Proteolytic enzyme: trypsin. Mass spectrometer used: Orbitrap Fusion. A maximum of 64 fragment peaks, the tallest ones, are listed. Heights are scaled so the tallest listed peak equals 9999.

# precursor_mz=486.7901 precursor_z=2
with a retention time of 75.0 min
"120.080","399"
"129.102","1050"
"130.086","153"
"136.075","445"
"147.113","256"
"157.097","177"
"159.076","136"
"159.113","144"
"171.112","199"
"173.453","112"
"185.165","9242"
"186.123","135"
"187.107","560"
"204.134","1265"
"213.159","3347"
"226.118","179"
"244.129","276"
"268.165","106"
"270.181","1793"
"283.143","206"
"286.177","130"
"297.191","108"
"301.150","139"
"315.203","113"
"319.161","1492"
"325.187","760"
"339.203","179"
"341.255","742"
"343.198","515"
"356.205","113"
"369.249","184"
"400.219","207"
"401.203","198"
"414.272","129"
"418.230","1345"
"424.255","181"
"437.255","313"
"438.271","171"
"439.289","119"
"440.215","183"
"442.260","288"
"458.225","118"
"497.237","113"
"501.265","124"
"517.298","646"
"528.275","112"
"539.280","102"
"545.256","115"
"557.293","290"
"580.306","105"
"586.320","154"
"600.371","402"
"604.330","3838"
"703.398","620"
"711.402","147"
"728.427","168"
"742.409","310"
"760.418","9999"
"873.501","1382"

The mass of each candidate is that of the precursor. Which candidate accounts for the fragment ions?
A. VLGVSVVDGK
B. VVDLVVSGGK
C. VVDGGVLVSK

Option A: VLGVSVVDGK.

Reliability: 0.99
Fragment ions:
m/z 760.418: y8
m/z 185.165: a2
m/z 604.330: y6
m/z 213.159: b2
m/z 270.181: b3
m/z 319.161: y3
m/z 873.501: y9
m/z 418.230: y4
m/z 204.134: y2
m/z 129.102: y1-H2O
m/z 341.255: a4
m/z 517.298: y5
m/z 703.398: y7
m/z 187.107: y2-NH3
m/z 343.198: y7-H2O^2
m/z 437.255: y9^2
m/z 742.409: y8-H2O
m/z 244.129: internal-GVS
m/z 147.113: y1
m/z 400.219: y4-H2O
m/z 171.112: internal-LG
m/z 401.203: y4-NH3
m/z 369.249: b4
m/z 226.118: internal-GVS-H2O
m/z 157.097: internal-GV
m/z 438.271: b5-H2O
m/z 586.320: y6-H2O
m/z 130.086: y1-NH3
m/z 301.150: y3-H2O
m/z 186.123: y2-H2O
m/z 286.177: internal-VSV
m/z 268.165: internal-VSV-H2O